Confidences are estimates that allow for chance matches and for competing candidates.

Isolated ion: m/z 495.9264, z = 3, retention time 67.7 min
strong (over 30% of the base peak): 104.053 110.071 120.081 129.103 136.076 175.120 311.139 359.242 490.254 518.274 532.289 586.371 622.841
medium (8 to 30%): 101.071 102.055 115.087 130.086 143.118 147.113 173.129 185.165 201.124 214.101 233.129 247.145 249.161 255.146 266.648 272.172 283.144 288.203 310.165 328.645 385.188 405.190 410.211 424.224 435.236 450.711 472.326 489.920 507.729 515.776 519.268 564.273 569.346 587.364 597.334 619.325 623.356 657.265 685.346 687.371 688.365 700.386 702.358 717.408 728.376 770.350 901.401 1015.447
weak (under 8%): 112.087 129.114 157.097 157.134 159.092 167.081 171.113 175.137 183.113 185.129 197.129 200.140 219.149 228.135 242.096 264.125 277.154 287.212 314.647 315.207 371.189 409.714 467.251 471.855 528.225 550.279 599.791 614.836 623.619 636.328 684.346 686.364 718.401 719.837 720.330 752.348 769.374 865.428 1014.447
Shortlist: none found

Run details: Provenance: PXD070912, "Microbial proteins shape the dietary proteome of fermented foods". Bead-beating lysis in 5% SDS, S-Trap digestion with trypsin, 1 µg peptides on 75 cm PepMap C18 nanoLC, 140 min gradient, Orbitrap Exploris 480 DDA top-15. Experimental condition: material: tempeh; extract: SDS lysate, S-Trap tryptic peptides. Digestion protease: trypsin. How were the spectra acquired? On Orbitrap Exploris 480, using HCD.